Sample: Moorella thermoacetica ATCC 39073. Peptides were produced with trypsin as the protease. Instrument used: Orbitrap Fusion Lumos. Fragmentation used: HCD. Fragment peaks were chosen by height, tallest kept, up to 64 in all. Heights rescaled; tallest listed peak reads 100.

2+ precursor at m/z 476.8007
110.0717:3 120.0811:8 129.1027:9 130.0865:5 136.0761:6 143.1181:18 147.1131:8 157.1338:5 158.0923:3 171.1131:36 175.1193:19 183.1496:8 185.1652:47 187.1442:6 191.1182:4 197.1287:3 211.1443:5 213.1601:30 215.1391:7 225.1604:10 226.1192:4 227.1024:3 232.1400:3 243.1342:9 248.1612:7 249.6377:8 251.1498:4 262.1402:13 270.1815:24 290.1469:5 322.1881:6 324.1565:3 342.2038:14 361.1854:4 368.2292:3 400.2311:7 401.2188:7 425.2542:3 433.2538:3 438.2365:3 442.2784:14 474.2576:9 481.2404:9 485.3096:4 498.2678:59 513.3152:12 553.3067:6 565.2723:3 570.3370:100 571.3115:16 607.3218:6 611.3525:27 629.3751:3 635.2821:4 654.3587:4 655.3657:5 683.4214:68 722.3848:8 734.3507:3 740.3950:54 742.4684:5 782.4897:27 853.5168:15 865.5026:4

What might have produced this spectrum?
VAVLGAGPIR (99%)

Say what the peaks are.
- 175.1193: y1
- 442.2784: y4
- 513.3152: y5
- 570.3370: y6
- 683.4214: y7
- 782.4897: y8
- 171.1131: b2
- 270.1815: b3
- 158.0923: y1-NH3
- 368.2292: y3-NH3
- 425.2542: y4-NH3
- 553.3067: y6-NH3
- 143.1181: a2
- 183.1496: PI-CO internal
- 211.1443: PI internal
- 226.1192: AGP internal
Looks chimeric with: VLELPPER, 2+, precursor 476.78. Ions: b2 213.1601, b3 342.2038, y4 498.2678, y5 611.3525, y6 740.3950